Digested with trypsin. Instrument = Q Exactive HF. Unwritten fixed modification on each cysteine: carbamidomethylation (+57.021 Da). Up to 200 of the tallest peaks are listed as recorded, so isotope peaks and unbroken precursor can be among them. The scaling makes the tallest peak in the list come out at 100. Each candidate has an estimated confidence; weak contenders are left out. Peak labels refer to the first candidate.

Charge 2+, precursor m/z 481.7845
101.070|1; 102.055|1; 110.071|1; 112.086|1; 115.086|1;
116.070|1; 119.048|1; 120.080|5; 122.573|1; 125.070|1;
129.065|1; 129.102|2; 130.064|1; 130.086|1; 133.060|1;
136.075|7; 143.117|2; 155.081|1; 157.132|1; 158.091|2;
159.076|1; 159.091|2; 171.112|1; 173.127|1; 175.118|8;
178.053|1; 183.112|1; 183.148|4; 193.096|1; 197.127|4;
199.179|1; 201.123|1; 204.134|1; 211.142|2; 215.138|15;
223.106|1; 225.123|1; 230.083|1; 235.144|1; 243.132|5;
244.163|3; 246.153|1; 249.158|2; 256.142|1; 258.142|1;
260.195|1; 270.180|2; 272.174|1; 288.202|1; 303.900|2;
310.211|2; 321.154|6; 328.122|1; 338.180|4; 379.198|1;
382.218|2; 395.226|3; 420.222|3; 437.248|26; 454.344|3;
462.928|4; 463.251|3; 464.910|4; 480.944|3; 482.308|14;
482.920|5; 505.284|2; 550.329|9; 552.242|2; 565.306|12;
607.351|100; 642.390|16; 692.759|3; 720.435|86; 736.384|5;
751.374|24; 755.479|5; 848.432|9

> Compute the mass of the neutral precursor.
The expression (m/z − 1.00728) × 2 evaluates to 961.554 Da.

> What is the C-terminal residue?
R = arginine.

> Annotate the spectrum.
175.12 (y1 +R), 338.18 (y2 +Y), 437.25 (y3 +V), 550.33 (y4 +I), 607.35 (y5 +G), 720.44 (y6 +L), 243.13 (b2 +EL), 158.09 (y1-NH3), 321.15 (y2-NH3), 420.22 (y3-NH3), 225.12 (b2-H2O), 395.23 (b4-H2O), 102.06 (a1), 215.14 (a2), 143.12 (int LG-CO), 171.11 (int LG), 270.18 (int GIV), 112.09 (immonium R-NH3), 136.08 (immonium Y)

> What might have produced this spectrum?
ELLGIVYR, probability 0.99

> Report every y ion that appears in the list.
y1, y2, y3, y4, y5 and y6.